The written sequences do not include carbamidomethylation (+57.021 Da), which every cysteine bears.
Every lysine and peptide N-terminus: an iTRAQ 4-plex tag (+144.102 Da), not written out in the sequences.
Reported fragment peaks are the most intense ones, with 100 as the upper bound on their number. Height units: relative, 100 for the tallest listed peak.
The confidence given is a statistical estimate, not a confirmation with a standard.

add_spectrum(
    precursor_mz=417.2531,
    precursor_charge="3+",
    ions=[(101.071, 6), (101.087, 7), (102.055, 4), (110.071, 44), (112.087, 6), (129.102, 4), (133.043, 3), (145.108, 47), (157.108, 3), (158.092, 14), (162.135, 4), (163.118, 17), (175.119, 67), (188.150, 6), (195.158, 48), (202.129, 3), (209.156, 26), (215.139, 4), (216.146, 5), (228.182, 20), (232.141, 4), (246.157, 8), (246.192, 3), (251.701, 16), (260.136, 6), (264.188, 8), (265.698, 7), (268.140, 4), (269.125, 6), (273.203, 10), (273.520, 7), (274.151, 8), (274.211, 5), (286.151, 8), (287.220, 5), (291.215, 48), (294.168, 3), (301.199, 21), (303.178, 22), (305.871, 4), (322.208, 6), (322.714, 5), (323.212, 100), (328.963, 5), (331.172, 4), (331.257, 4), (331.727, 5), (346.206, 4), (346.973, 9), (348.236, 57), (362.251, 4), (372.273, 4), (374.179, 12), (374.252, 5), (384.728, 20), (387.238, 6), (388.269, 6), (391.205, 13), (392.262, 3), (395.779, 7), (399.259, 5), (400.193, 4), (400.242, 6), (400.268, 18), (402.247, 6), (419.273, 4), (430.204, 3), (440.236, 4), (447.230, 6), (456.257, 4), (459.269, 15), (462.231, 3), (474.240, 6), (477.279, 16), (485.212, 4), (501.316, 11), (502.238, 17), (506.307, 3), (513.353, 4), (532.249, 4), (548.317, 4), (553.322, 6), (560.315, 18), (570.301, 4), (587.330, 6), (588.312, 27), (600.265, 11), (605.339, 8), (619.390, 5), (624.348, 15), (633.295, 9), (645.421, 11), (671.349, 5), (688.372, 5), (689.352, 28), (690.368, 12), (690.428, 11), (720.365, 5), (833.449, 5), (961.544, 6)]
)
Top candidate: KIDQEGK, 0.99
PTMs: only the fixed ones
Molecular formula: C46[13C]9H96N13[15N]3O16
Theoretical neutral mass: 1248.7403 Da
Precursor error: -2.3 ppm
Cleavages seen: 6 of 6
Order not fixed by the main ion series: none
Assigned peaks:
291.215 → y1
348.236 → y2
477.279 → y3
605.339 → y4
720.365 → y5
833.449 → y6
209.156 → b1²⁺
265.698 → b2²⁺
645.421 → b3
323.212 → b3²⁺
387.238 → b4²⁺
273.203 → y1-H2O
459.269 → y3-H2O
587.330 → y4-H2O
588.312 → y4-NH3
294.168 → y4-H2O²⁺
101.071 → imm Q
102.055 → imm E
145.108 → intact tag

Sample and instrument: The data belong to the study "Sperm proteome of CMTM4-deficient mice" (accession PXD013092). Sample organism: Mus musculus. Sample details: material: sperm; itraq mix: Cmtm4 knockout and wild type. Digestion of the proteins employed trypsin. Instrument | Q Exactive.